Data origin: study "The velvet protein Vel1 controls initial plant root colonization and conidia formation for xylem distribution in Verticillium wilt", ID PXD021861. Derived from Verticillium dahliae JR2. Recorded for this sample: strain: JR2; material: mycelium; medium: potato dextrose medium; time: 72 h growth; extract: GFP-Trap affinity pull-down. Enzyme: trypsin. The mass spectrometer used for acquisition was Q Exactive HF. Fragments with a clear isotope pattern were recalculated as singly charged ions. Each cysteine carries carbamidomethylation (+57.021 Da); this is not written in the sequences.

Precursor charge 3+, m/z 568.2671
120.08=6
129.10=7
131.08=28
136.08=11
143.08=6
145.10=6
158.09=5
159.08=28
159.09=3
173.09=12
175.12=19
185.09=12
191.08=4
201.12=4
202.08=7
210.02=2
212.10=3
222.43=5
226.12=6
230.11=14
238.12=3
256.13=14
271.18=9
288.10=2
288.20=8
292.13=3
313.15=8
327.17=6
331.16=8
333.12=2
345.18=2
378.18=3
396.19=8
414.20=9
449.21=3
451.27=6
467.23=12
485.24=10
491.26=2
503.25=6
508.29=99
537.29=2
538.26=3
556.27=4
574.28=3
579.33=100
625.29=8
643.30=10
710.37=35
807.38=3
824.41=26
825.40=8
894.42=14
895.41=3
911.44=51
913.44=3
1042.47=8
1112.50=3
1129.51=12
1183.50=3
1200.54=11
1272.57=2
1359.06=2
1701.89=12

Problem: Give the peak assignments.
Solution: 175.12 is y1 +R, 288.20 is y2 +L, 451.27 is y3 +Y, 508.29 is y4 +G, 579.33 is y5 +A, 710.37 is y6 +M, 824.41 is y7 +N, 911.44 is y8 +S, 1042.47 is y9 +M, 1129.51 is y10 +S, 1200.54 is y11 +A, 159.08 is b2 +SA, 230.11 is b3 +A, 331.16 is b4 +T, 503.25 is b6 +TA, 574.28 is b7 +A, 158.09 is y1-NH3, 271.18 is y2-NH3, 491.26 is y4-NH3, 807.38 is y7-NH3, 894.42 is y8-NH3, 1112.50 is y10-NH3, 212.10 is b3-H2O, 313.15 is b4-H2O, 414.20 is b5-H2O, 485.24 is b6-H2O, 556.27 is b7-H2O, 643.30 is b8-H2O, 131.08 is a2, 143.08 is internal AA, 145.10 is internal AT-CO, 173.09 is internal AT, 202.08 is internal SN, 292.13 is internal AGY, 345.18 is internal AATT, 136.08 is imm. Y

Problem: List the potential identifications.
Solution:
#1 SAATTAASMSNMAGYLR, 0.99